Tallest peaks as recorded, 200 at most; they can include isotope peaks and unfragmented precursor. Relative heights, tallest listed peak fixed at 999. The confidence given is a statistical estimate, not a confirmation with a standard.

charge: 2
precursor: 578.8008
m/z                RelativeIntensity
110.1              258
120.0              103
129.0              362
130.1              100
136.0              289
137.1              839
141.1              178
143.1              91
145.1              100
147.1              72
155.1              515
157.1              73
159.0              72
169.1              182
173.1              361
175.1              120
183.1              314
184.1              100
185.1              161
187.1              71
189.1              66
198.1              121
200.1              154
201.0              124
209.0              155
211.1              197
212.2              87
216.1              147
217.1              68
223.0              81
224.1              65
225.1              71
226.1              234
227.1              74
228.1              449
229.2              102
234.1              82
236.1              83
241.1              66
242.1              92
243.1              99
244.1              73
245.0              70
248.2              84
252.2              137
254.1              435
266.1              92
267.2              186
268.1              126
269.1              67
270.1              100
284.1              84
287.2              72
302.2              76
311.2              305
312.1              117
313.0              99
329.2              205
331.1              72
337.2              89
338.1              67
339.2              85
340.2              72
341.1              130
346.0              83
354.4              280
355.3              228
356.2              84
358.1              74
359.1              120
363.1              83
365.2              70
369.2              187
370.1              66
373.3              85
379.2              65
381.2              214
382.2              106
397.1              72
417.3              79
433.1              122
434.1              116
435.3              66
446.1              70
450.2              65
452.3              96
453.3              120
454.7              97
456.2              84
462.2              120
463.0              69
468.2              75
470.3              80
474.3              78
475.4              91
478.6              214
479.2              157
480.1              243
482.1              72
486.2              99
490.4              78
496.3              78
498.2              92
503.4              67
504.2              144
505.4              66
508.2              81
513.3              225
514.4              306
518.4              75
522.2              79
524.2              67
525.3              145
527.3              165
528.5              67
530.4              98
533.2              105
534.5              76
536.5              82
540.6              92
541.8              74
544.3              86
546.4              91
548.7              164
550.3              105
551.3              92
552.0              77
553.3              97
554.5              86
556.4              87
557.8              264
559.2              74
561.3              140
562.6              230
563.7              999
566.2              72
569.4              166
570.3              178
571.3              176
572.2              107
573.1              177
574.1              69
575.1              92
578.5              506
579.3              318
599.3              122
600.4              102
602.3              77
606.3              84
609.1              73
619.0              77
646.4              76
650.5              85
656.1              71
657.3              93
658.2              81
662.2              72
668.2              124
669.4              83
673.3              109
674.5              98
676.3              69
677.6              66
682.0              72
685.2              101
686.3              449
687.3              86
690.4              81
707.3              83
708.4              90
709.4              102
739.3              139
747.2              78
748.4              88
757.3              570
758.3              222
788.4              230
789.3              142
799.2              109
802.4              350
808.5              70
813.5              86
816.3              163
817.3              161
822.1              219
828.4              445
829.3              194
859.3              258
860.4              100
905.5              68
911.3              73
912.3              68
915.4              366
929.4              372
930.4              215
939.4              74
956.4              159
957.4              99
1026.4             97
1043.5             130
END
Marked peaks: 137.1 (y1-H2O), 757.3 (y7), 155.1 (y1), 228.1 (b2), 686.3 (y6), 828.4 (y8), 254.1 (y2), 929.4 (y9), 311.2 (b3-H2O), 788.4 (b8), 758.3 (y7 iso1), 930.4 (y9 iso1), 329.2 (b3), 211.1 (b2-NH3), 829.3 (y8 iso1), 369.2 (y3), 200.1 (a2), 789.3 (b8 iso1), 1043.5 (y10), 599.3 (y5), 498.2 (y4), 687.3 (y6 iso1), 236.1 (y2-H2O), 522.2 (y10++), 911.3 (y9-H2O), 370.1 (y3 iso1), 379.2 (y7++)
Peptide call: LNTAASTEDVK[Label:13C(6)15N(2)] [firm]
Modified residues: a heavy SILAC label on K11
Elemental formula: C41[13C]6H81N11[15N]2O20
Calculated monoisotopic mass: 1155.5863 Da
Precursor mass error: +0.7 ppm
Matched intensity: 24%
Backbone bonds with an ion: 10 of 10
Taxon: Homo sapiens
Neutral mass: 1155.587 Da
Order taken from the database: none

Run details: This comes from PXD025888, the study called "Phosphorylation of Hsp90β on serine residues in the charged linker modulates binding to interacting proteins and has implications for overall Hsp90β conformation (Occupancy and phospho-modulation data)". Sample origin: Homo sapiens. Instrument | Orbitrap Fusion. Fragment m/z values are accurate only to about 0.5.